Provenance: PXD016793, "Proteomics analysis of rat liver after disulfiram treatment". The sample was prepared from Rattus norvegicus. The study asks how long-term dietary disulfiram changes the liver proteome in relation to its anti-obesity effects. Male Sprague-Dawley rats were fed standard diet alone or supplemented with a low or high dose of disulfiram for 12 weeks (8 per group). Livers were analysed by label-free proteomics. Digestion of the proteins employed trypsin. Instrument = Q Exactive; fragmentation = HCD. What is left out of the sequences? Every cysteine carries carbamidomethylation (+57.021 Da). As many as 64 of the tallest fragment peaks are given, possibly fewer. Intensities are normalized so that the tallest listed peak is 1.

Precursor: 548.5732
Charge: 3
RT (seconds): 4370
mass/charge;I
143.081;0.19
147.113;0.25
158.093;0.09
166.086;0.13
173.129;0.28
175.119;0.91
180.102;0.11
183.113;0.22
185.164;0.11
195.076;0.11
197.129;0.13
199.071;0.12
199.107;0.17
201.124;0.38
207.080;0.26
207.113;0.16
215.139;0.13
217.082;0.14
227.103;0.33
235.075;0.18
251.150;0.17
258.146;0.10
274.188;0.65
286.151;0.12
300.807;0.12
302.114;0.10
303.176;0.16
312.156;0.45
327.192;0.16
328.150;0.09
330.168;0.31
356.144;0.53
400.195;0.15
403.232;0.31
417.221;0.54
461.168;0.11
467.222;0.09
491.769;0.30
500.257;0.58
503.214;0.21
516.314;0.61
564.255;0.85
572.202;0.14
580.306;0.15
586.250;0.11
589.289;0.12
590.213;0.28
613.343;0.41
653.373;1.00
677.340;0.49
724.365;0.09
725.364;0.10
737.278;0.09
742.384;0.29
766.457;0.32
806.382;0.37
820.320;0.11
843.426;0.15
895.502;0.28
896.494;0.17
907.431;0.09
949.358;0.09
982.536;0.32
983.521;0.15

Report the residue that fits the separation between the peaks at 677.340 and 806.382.
The observed gap, 129.042, agrees with the residue mass of glutamate (E), 129.043.

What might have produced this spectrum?
M[Oxidation]SPEEFTEIM[Oxidation]NQR
Confidence: secure

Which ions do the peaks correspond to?
m/z 158.093: y1-NH3
m/z 175.119: y1
m/z 207.080: a2
m/z 235.075: b2
m/z 286.151: y2-NH3
m/z 303.176: y2
m/z 356.144: internal-PEE
m/z 400.195: y3-NH3
m/z 417.221: y3
m/z 461.168: b4
m/z 500.257: y4-CH4SO
m/z 503.214: internal-PEEF
m/z 564.255: y4
m/z 572.202: b5-H2O
m/z 590.213: b5
m/z 613.343: y5-CH4SO
m/z 677.340: y5
m/z 737.278: b6
m/z 742.384: y6-CH4SO
m/z 806.382: y6
m/z 820.320: b7-H2O
m/z 843.426: y7-CH4SO
m/z 907.431: y7
m/z 949.358: b8-H2O
Probable second peptide in the scan: LSELHLEVR (2+, m/z 548.31): b2 201.124, y2 274.188, b3 330.168, y3 403.232, y4 516.314, b5 580.306, y5 653.373, y6 766.457, y7 895.502, y8 982.536